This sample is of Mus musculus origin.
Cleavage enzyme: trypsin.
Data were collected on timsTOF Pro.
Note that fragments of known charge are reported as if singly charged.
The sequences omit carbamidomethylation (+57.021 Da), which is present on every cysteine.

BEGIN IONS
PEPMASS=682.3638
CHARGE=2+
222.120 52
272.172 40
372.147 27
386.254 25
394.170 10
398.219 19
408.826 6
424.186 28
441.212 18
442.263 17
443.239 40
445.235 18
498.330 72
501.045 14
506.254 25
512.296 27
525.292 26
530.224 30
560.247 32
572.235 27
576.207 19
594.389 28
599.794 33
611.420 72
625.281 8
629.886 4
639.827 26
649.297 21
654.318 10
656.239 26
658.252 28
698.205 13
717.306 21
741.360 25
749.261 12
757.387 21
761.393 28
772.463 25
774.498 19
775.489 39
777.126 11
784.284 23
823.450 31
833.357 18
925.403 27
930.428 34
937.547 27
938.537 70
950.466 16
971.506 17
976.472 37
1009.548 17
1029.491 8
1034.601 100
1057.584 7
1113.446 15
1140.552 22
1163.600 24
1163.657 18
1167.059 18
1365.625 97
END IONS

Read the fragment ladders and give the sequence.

The precursor ion (m/z 682.3638, charge 2+) has a neutral mass of 1362.713 Da.

Reading from the C-terminal end, the y series starts at water plus a proton (19.018):
y2 272.172: +253.154 = a gap, perhaps P + R
y4 498.330: +226.158 = tentatively L/I + L/I
y5 611.420: +113.090 = L/I
y6 774.498: +163.078 = Y
y7 937.547: +163.049 = Y
y8 1034.601: +97.054 = P
y9 1163.657: +129.056 = E
The gap from the last y ion to the whole peptide (MH+) is 200.06, which corresponds to a gap, perhaps A + E

That gives [200.06 Da]EPYYL[226.158 Da][253.154 Da]; these steps do not settle the rest. L = Leu or Ile.

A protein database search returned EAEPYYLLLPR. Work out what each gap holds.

Gap 200.06 -> EA (200.080)
Gap 226.158 -> LL (226.168)
Gap 253.154 -> PR (253.154)
The whole peptide comes to 1362.718 Da, against 1362.713 measured.

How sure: confident, 99%
Marked peaks: 272.172: y2; 498.330: y4; 611.420: y5; 774.498: y6; 937.547: y7; 1034.601: y8; 1163.657: y9; 594.389: y5-NH3; 572.235: b5-H2O; 424.186: internal PYY